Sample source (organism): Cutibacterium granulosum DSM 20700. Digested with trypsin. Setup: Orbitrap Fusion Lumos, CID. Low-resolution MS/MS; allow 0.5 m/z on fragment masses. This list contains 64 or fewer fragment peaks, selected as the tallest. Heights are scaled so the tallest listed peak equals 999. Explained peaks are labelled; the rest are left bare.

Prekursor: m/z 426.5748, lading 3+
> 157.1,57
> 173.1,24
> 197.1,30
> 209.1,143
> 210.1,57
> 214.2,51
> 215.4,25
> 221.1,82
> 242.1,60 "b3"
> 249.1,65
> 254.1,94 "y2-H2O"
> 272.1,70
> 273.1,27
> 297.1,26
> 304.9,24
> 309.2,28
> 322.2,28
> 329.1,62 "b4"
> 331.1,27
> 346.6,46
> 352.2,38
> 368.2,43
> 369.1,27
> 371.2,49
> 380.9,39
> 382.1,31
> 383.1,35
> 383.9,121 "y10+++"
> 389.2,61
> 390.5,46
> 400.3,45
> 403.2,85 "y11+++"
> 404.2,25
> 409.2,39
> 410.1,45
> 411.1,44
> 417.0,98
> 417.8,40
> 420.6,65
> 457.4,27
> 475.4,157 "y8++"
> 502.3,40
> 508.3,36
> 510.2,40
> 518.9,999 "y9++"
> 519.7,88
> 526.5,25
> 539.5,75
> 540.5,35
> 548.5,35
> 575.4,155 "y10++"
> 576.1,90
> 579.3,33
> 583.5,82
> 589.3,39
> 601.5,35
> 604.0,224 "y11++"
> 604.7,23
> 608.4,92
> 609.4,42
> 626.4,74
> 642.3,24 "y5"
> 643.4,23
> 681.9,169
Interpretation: AGISVAHVDRPR
How sure: 0.99
Modifications: none
Formula: C54H92N20O16
Share of listed intensity explained: 42%
Peptide ends: one end was not made by the enzyme
Order taken from the database: V5-H7, V8-R12